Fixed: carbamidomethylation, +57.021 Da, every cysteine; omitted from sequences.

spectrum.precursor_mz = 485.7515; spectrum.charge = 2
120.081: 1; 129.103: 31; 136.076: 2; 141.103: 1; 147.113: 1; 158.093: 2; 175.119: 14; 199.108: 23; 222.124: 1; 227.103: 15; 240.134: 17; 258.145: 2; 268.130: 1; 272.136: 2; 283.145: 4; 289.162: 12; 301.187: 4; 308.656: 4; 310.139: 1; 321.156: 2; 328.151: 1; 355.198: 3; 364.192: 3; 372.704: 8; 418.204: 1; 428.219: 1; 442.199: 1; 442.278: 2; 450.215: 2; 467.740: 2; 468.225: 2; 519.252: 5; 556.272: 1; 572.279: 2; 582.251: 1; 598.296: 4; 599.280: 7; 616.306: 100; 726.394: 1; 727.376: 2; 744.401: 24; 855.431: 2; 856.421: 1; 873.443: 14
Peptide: PEKPTENR
Chance of being right: 99%
Modified residues: none | Calculated monoisotopic mass: 969.4880 Da | Mass error: +0.5 ppm | Specificity: one end was not made by the enzyme
Fragment ions:
| m/z | ion |
|---|---|
| 616.306 | y5 |
| 744.401 | y6 |
| 199.108 | a2 |
| 240.134 | internal EK-H2O |
| 227.103 | b2 |
| 175.119 | y1 |
| 873.443 | y7 |
| 289.162 | y2 |
| 372.704 | y6²⁺ |
| 599.280 | y5-NH3 |
| 519.252 | y4 |
| 598.296 | y5-H2O |
| 308.656 | y5²⁺ |
| 355.198 | b3 |
| 364.192 | y6-NH3²⁺ |
| 272.136 | y2-NH3 |
| 855.431 | y7-H2O |
| 727.376 | y6-NH3 |
| 158.093 | y1-NH3 |
| 258.145 | internal EK |
| 418.204 | y3 |
| 428.219 | y7-H2O²⁺ |
| 310.139 | internal PTE-H2O |
| 856.421 | y7-NH3 |
| 328.151 | internal PTE |
| 726.394 | y6-H2O |

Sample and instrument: Biological source: Moorella thermoacetica ATCC 39073. Sample details: strain: ATCC 39073. Cleaved with trypsin. MS instrument: Orbitrap Fusion Lumos | fragmentation: HCD.